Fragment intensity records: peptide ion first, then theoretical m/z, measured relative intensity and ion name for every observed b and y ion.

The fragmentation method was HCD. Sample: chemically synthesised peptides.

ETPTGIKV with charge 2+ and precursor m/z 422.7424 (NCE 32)
118.086 18 y1
231.098 16 b2
246.181 55 y2
307.697 100 y6 2+
359.265 5 y3
416.287 29 y4
517.334 46 y5
614.387 73 y6
715.435 2 y7
727.398 2 b7

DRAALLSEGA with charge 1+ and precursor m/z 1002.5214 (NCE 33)
272.135 13 b2
276.119 3 y3
343.172 8 b3
363.151 6 y4
414.210 6 b4
476.235 4 y5
527.294 10 b5
589.319 2 y6
640.378 9 b6
727.410 6 b7
856.452 24 b8
887.495 100 y9
913.474 7 b9

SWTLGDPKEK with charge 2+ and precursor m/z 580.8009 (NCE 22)
147.113 6 y1
274.119 89 b2
276.155 4 y2
375.166 34 b3
444.245 27 y8 2+
488.250 7 b4
501.303 64 y4
537.285 10 y9 2+
545.272 3 b5
616.330 9 y5
660.299 21 b6
673.352 67 y6
786.436 37 y7
885.446 2 b8
887.483 100 y8
1014.489 6 b9

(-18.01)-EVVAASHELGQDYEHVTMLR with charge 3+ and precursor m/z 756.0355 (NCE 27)
175.119 26 y1
211.108 2 b2
288.203 6 y2
310.176 93 b3
378.713 80 y6 2+
381.213 100 b4
419.243 15 y3
443.234 11 y7 2+
452.250 32 b5
520.291 91 y4
524.766 55 y8 2+
539.282 9 b6
582.279 20 y9 2+
609.791 6 b12 2+
619.360 81 y5
646.309 7 y10 2+
674.819 47 y11 2+
676.341 16 b7
731.361 42 y12 2+
795.883 53 y13 2+
805.384 33 b8
824.374 43 b15 2+
864.412 59 y14 2+
873.908 17 b16 2+
885.461 33 y7
907.928 74 y15 2+
918.468 28 b9
924.432 7 b17 2+
943.447 40 y16 2+
975.489 12 b10
978.965 31 y17 2+
1028.500 4 y18 2+
1046.494 3 b19 2+
1048.524 13 y8
1103.548 11 b11
1163.551 13 y9
1218.575 40 b12
1291.610 3 y10
1348.631 10 y11
1381.638 7 b13
1461.715 8 y12
1510.681 21 b14
1590.758 4 y13

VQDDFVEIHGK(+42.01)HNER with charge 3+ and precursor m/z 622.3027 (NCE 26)
228.134 13 b2
343.161 2 b3
460.228 2 y7 2+
516.770 6 y8 2+
555.263 2 y4
581.292 6 y9 2+
630.826 9 y10 2+
704.360 11 y11 2+
761.873 12 y12 2+
782.390 8 y6
819.387 100 y13 2+
883.416 12 y14 2+
919.449 7 y7
1032.533 2 y8

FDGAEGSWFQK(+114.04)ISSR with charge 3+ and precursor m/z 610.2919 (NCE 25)
175.119 3 y1
262.151 8 y2
263.103 43 b2
320.124 16 b3
349.183 33 y3
352.706 7 y5 2+
391.161 7 b4
416.735 6 y6 2+
462.267 25 y4
490.270 13 y7 2+
520.204 5 b5
583.309 9 y8 2+
626.825 8 y9 2+
655.336 35 y10 2+
664.257 2 b7
684.304 3 b11 2+
704.405 20 y5
719.857 36 y11 2+
755.376 13 y12 2+
783.887 100 y13 2+
832.464 16 y6
841.400 42 y14 2+
850.337 5 b8
979.532 13 y7
997.405 2 b9
1125.464 1 b10
1165.611 5 y8
1252.643 1 y9
1309.665 2 y10

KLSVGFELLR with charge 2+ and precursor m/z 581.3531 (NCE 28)
175.119 16 y1
242.186 42 b2
288.203 4 y2
329.218 13 b3
401.287 9 y3
428.287 16 b4
485.308 4 b5
517.306 2 y9 2+
530.330 7 y4
677.398 9 y5
734.420 45 y6
761.419 2 b7
833.488 18 y7
874.503 2 b8
920.520 100 y8
987.587 2 b9
1033.604 38 y9

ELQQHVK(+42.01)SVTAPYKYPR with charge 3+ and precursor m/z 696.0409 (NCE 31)
243.134 3 b2
272.172 3 y2
282.169 2 y4 2+
412.227 57 y6 2+
435.235 13 y3
447.745 15 y7 2+
453.246 4 b7 2+
496.762 8 b8 2+
498.269 10 y8 2+
563.330 16 y4
591.319 3 y10 2+
596.820 3 b10 2+
636.310 4 b5
676.372 12 y11 2+
725.906 10 y12 2+
726.393 25 y5
735.378 8 b6
794.436 24 y13 2+
823.446 100 y6
858.465 7 y14 2+
894.483 28 y7
905.484 13 b7
922.494 14 y15 2+
956.502 3 b16 2+
992.516 11 b8
995.531 24 y8
1091.584 4 b9
1094.599 7 y9
1181.631 11 y10

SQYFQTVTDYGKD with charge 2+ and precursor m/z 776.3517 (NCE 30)
134.045 2 y1
216.098 100 b2
262.140 5 y2
319.161 20 y3
379.161 37 b3
482.225 21 y4
526.230 3 b4
587.275 5 y10 2+
597.251 13 y5
698.299 35 y6
797.368 14 y7
898.415 27 y8
1026.474 16 y9
1173.542 28 y10
1336.606 29 y11

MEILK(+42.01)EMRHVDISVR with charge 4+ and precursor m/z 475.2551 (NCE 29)
175.119 9 y1
261.090 32 b2
274.187 2 y2
361.219 20 y3
374.174 3 b3
413.233 4 y7 2+
471.254 14 y11 3+
474.303 34 y4
491.283 7 y8 2+
508.949 53 y12 3+
546.643 75 y13 3+
556.803 24 y9 2+
589.330 35 y5
589.658 39 y14 3+
621.325 39 y10 2+
688.399 10 y6
706.377 100 y11 2+
762.919 81 y12 2+
825.458 3 y7

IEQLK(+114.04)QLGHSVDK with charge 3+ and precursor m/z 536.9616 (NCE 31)
147.113 32 y1
243.134 67 b2
262.140 33 y2
293.153 6 y5 2+
321.664 6 y6 2+
361.208 9 y3
363.711 3 b5 2+
371.193 38 b3
378.206 8 y7 2+
427.740 3 b6 2+
442.235 5 y8 2+
448.240 31 y4
484.277 20 b4
563.304 52 y9 2+
585.299 19 y5
619.846 61 y10 2+
642.321 66 y6
674.373 15 b11 2+
683.875 62 y11 2+
726.414 5 b5
731.886 6 b12 2+
748.397 100 y12 2+
755.405 36 y7
854.473 8 b6
883.463 26 y8
1125.601 17 y9
1238.685 4 y10

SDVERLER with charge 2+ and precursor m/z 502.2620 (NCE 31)
175.119 30 y1
203.066 10 b2
287.177 14 y4 2+
302.135 4 b3
304.162 3 y2
351.698 2 y5 2+
401.233 100 y6 2+
417.246 7 y3
458.746 2 y7 2+
587.278 4 b5
700.362 2 b6
702.389 2 y5
829.405 17 b7

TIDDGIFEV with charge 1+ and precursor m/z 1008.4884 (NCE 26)
215.139 21 b2
330.166 21 b3
394.197 31 y3
445.193 27 b4
502.214 100 b5
615.298 81 b6
762.367 56 b7